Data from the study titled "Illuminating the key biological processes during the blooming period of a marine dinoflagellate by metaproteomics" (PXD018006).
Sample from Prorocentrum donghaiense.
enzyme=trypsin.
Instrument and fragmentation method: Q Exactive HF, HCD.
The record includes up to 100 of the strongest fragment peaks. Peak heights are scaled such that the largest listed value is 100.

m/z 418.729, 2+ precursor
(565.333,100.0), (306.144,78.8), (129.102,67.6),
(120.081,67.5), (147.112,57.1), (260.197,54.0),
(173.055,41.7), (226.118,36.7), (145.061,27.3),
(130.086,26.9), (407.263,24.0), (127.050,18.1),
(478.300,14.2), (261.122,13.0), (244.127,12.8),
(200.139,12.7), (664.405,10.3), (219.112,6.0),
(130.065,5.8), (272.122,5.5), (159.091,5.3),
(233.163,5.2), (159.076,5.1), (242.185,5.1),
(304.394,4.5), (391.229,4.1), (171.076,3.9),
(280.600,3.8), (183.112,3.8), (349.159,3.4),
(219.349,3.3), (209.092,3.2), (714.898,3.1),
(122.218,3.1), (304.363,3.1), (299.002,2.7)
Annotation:
120.081 → imm F
129.102 → y1-H2O+
130.086 → y1-NH3+
145.061 → a2+
147.112 → y1+
159.076 → SA internal
173.055 → b2+
219.112 → AF internal
242.185 → y2-H2O+
244.127 → a3+
260.197 → y2+
272.122 → b3+
306.144 → SAF internal
407.263 → y3+
478.300 → y4+
565.333 → y5+
664.405 → y6+
Likeliest peptide: DGVSAFLK - 99%
Molecular formula: C38H61N9O12
Explained intensity: 81%
Cleavages seen: 6 of 7
Precursor neutral mass: 835.443 Da
Order not fixed by the main ion series: D1-G2